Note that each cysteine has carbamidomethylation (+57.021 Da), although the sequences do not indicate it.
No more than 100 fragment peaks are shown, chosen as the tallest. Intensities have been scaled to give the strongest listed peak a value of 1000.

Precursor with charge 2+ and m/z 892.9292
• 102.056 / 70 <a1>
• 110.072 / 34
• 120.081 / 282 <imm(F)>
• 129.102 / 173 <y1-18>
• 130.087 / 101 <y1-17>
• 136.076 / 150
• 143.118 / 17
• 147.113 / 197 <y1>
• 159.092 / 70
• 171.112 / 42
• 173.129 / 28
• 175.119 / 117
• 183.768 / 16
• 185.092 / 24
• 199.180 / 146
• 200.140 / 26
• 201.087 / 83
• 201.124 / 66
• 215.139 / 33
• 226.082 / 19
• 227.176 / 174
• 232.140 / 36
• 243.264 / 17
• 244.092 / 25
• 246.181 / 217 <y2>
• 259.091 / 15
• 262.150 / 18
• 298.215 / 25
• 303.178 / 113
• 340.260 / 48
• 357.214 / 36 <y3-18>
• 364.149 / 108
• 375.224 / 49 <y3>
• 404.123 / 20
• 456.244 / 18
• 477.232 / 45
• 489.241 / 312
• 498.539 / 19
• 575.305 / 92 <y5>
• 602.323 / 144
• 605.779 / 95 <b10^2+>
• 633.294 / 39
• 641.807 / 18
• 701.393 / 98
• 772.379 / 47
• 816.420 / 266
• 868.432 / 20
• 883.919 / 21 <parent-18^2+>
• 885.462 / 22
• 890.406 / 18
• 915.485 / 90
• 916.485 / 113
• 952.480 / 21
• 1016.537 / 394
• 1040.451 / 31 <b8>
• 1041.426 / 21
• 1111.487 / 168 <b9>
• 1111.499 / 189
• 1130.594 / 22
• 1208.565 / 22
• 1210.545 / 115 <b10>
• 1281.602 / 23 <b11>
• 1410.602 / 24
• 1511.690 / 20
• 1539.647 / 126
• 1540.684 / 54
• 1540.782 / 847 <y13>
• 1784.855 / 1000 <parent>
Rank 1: EDVRDMFFAVAEEVK, 0.99
Elemental formula: C79H121N19O26S
Explained intensity: 49%
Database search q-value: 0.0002
Measured neutral mass: 1783.844 Da

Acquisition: Species of origin: Trypanosoma brucei. Experimental condition: material: cells; time: bloodstream form. Peptides were produced with trypsin as the protease. Instrument | Q Exactive. Peaks come from MaxQuant's processed lists, in which most multiply charged fragments are given as 1+.